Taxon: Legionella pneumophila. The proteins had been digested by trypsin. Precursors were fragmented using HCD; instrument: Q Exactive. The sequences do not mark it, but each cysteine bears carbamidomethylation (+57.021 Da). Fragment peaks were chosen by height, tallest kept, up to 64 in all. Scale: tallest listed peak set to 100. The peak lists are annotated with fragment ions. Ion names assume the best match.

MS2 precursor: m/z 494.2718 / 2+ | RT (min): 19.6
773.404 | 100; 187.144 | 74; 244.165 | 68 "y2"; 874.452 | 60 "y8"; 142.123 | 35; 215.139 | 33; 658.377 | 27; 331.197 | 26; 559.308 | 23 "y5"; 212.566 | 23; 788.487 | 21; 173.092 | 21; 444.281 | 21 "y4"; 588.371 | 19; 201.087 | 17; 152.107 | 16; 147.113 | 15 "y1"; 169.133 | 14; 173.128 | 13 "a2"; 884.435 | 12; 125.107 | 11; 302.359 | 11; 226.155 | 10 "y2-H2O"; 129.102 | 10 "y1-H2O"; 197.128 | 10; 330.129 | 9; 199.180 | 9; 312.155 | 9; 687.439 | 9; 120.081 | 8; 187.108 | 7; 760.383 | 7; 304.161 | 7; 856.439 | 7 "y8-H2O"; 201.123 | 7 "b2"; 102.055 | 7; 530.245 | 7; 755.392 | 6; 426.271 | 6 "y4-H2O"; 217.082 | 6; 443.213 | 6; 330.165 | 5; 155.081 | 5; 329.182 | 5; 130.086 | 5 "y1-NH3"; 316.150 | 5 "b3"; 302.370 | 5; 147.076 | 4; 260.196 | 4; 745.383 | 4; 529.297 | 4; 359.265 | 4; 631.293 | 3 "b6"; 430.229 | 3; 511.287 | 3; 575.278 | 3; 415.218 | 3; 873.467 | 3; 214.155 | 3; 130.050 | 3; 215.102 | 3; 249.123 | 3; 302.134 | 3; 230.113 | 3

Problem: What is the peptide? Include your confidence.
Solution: LSDLDSIPK
Certainty: secure, 99%
Also possible: -

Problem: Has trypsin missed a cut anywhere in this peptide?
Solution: No.

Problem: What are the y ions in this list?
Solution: y1, y2, y4, y5 and y8.